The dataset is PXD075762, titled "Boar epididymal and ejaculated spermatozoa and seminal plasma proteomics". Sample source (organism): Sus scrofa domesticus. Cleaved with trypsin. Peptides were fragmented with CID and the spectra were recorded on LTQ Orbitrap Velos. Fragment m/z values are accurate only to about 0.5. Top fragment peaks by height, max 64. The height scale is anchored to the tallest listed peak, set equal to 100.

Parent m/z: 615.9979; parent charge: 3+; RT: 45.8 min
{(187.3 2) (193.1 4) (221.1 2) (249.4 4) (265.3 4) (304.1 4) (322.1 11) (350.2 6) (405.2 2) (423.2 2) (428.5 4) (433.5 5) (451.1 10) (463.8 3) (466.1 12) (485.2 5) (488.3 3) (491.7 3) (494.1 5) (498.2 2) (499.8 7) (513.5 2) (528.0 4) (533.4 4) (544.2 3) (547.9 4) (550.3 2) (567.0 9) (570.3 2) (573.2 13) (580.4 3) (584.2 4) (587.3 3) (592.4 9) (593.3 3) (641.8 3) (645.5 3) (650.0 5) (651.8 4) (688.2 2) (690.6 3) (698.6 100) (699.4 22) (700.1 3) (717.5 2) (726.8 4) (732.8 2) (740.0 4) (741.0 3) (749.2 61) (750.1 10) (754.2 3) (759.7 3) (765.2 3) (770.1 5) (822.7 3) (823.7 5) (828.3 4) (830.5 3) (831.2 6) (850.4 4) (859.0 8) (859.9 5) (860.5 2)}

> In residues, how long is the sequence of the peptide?
Its length is 15 residues.

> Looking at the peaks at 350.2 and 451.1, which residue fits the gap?
The step is 100.9; threonine (T) has residue mass 101.0 and matches it.

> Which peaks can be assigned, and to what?
* 322.1 = a3
* 350.2 = b3
* 451.1 = b4
* 466.1 = y11+++
* 544.2 = y4
* 567.0 = y14-H2O+++
* 573.2 = y14+++
* 592.4 = y9++
* 698.6 = y11++
* 749.2 = y12++

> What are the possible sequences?
[+42.0106]-SGYTPDEKLRLQQLR, 99%

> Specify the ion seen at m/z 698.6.
Assignment for m/z 698.6: y11++, i.e. the last 11 residues (PDEKLRLQQLR), charge 2+.